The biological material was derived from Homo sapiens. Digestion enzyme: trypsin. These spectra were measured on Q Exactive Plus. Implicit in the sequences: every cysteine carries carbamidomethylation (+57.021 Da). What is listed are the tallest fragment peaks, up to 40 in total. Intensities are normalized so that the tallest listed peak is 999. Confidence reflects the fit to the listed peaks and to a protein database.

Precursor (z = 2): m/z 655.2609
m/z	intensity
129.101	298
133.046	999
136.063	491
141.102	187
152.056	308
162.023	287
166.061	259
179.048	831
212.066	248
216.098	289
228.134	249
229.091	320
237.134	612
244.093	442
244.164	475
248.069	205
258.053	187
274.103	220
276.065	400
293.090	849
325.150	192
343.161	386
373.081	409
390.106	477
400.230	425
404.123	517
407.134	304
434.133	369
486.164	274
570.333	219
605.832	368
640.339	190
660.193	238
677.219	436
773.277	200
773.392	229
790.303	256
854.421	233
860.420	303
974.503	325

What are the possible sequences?
NECSGEILNNC (99%)

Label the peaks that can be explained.
179.048	y_1
293.090	y_2
407.134	y_3
244.093	b_2
404.123	b_3
677.219	b_6
790.303	b_7
276.065	y_2-NH3
390.106	y_3-NH3
660.193	b_6-NH3
773.277	b_7-NH3
216.098	a_2
274.103	internal-SGE
434.133	internal-ECSG

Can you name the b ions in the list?
b2, b3, b6 and b7.